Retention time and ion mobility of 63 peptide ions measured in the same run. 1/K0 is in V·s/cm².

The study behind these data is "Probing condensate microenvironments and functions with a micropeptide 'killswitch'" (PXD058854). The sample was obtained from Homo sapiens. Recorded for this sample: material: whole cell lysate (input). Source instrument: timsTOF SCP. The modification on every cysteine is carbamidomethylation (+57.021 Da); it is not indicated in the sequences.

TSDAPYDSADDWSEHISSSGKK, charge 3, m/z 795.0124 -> 1/K0 0.965, RT 26.9 min
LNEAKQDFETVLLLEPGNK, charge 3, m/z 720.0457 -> 1/K0 0.975, RT 44.4 min
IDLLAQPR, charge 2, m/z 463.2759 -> 1/K0 0.825, RT 30.9 min
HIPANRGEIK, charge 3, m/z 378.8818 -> 1/K0 0.708, RT 11.3 min
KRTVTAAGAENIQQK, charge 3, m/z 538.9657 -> 1/K0 0.797, RT 11.9 min
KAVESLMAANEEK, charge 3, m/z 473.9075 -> 1/K0 0.798, RT 19.4 min
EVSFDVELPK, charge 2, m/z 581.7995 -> 1/K0 0.924, RT 40.7 min
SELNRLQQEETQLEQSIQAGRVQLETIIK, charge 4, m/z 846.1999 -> 1/K0 1.026, RT 58.4 min
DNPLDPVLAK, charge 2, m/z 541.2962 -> 1/K0 0.873, RT 34.6 min
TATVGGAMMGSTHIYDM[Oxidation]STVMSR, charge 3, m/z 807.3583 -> 1/K0 1.068, RT 37.8 min
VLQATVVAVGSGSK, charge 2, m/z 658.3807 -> 1/K0 1.019, RT 27.9 min
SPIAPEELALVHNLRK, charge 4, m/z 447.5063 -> 1/K0 0.725, RT 37.3 min
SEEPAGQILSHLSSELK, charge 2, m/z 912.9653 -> 1/K0 1.179, RT 46.3 min
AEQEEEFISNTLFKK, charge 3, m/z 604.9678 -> 1/K0 0.873, RT 39.9 min
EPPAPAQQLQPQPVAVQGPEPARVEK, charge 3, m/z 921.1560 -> 1/K0 1.008, RT 30.9 min
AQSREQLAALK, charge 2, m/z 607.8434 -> 1/K0 0.974, RT 16.7 min
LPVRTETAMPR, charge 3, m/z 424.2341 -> 1/K0 0.748, RT 20.6 min
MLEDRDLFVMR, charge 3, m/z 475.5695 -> 1/K0 0.760, RT 38.6 min
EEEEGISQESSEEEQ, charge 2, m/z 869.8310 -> 1/K0 1.042, RT 15.5 min
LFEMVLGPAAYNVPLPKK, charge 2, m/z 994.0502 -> 1/K0 1.228, RT 50.6 min
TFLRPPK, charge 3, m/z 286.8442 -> 1/K0 0.648, RT 19.1 min
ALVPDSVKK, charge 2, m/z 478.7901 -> 1/K0 0.830, RT 17.0 min
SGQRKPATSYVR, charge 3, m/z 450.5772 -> 1/K0 0.764, RT 11.2 min
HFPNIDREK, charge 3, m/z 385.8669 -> 1/K0 0.707, RT 16.0 min
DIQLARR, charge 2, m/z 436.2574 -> 1/K0 0.783, RT 15.5 min
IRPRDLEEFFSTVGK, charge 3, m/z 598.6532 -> 1/K0 0.833, RT 45.3 min
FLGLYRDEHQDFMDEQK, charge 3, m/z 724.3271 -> 1/K0 0.938, RT 34.7 min
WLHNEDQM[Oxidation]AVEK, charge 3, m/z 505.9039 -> 1/K0 0.771, RT 16.7 min
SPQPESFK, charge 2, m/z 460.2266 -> 1/K0 0.782, RT 14.9 min
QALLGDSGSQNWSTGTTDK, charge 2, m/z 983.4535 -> 1/K0 1.148, RT 29.8 min
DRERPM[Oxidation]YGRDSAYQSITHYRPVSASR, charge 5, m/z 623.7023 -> 1/K0 0.896, RT 23.8 min
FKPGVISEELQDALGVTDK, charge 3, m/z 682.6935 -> 1/K0 0.881, RT 48.7 min
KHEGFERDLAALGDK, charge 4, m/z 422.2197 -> 1/K0 0.767, RT 24.7 min
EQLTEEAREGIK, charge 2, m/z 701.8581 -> 1/K0 0.999, RT 19.1 min
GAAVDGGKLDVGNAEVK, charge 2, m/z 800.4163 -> 1/K0 1.116, RT 23.2 min
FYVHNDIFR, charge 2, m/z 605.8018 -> 1/K0 0.926, RT 32.6 min
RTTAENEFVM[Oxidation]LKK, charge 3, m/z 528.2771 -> 1/K0 0.823, RT 21.0 min
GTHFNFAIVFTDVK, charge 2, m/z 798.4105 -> 1/K0 1.070, RT 48.8 min
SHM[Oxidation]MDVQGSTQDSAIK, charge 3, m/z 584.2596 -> 1/K0 0.809, RT 20.2 min
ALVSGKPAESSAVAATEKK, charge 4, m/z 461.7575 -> 1/K0 0.814, RT 17.1 min
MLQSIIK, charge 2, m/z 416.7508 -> 1/K0 0.764, RT 29.1 min
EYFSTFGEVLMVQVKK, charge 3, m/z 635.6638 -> 1/K0 0.906, RT 49.8 min
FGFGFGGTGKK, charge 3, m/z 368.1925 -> 1/K0 0.707, RT 30.1 min
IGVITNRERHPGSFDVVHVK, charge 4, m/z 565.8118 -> 1/K0 0.854, RT 25.8 min
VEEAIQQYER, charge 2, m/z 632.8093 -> 1/K0 0.931, RT 20.6 min
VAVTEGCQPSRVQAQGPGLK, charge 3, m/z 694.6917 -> 1/K0 0.887, RT 21.5 min
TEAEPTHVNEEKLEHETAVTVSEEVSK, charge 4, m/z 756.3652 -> 1/K0 0.941, RT 31.3 min
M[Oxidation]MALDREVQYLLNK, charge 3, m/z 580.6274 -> 1/K0 0.843, RT 44.7 min
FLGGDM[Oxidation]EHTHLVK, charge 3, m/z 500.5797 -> 1/K0 0.788, RT 27.0 min
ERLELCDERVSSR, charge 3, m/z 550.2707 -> 1/K0 0.823, RT 19.4 min
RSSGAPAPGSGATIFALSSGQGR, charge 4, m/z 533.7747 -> 1/K0 0.824, RT 23.8 min
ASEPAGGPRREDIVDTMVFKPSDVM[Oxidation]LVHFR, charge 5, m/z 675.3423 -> 1/K0 0.928, RT 44.2 min
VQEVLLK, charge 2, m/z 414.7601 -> 1/K0 0.802, RT 24.1 min
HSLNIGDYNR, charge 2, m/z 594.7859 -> 1/K0 0.900, RT 19.6 min
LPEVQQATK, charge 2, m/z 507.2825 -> 1/K0 0.823, RT 17.6 min
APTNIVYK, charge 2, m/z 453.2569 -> 1/K0 0.791, RT 18.9 min
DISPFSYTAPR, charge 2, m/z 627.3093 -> 1/K0 0.921, RT 36.0 min
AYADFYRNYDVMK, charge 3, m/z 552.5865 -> 1/K0 0.841, RT 34.5 min
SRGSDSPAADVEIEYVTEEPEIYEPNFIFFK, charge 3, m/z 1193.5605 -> 1/K0 1.108, RT 59.6 min
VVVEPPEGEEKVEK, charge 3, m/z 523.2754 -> 1/K0 0.841, RT 19.9 min
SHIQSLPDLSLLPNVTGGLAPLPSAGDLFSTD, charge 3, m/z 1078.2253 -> 1/K0 1.088, RT 63.1 min
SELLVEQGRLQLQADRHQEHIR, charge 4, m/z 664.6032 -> 1/K0 0.891, RT 28.0 min
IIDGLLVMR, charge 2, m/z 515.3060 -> 1/K0 0.850, RT 43.7 min